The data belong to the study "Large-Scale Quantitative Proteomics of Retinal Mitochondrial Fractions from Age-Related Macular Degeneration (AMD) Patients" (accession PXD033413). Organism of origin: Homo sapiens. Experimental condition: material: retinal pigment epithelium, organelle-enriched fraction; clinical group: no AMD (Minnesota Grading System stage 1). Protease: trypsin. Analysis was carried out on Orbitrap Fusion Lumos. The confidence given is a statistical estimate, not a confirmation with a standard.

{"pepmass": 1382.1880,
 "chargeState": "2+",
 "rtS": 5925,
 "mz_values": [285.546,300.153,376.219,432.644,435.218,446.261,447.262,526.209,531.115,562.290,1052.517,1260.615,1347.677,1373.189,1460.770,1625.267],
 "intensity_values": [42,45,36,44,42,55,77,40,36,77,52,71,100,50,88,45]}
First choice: LADYVVPGC(cam)QTVLSPTASEPDTTLTK [toss-up]
Precursor neutral mass: 2762.361 Da
Marked peaks: 1260.615 -> y12 | 1347.677 -> y13 +S | 1460.770 -> y14 +L | 300.153 -> b3 +LAD | 562.290 -> b5 +YV | 1373.189 -> precursor-18^2+